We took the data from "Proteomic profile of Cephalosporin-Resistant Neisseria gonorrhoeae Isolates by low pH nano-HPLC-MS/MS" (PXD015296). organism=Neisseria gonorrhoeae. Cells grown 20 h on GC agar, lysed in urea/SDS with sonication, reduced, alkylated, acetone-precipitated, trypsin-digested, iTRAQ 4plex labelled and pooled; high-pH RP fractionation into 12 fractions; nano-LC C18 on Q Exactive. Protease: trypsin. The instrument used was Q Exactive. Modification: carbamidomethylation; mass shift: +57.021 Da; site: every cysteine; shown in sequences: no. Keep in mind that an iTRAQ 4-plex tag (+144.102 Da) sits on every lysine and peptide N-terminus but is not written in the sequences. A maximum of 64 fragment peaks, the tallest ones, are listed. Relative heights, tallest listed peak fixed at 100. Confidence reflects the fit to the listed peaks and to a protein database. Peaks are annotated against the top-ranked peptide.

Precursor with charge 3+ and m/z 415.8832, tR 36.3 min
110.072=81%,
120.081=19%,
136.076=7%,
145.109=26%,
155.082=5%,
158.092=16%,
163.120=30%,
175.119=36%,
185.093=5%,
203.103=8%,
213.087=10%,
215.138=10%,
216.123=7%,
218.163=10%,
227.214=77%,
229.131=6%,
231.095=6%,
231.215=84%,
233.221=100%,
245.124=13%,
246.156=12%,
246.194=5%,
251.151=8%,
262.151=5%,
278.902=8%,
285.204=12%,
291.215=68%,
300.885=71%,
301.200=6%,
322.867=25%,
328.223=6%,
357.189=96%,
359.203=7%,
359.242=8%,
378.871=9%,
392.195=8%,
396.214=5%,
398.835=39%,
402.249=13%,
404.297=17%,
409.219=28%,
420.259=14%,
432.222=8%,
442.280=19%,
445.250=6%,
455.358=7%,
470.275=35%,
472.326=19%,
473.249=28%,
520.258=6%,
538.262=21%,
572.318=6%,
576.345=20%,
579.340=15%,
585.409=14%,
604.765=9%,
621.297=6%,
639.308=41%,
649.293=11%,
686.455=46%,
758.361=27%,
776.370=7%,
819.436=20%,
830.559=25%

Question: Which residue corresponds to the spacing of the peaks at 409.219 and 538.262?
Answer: Gap: 129.043 | Match: glutamate (E) | Residue mass: 129.043

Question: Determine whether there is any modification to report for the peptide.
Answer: Modifications to report: none.

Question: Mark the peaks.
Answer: 110.072 -> H immonium, 120.081 -> F immonium, 145.109 -> cleaved tag, 158.092 -> y1-17, 175.119 -> y1, 245.124 -> y2-17, 262.151 -> y2, 357.189 -> b2, 392.195 -> y3-17, 409.219 -> y3, 442.280 -> a3, 470.275 -> b3, 538.262 -> y4, 621.297 -> y5-18, 639.308 -> y5, 758.361 -> y6-18, 776.370 -> y6

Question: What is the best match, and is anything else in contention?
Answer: PDLHTEFSR (confidence 99%)

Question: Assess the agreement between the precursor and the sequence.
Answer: Calculation gives m/z 415.8830, hence an error of +0.5 ppm.

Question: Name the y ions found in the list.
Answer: y1, y2, y3, y4, y5 and y6.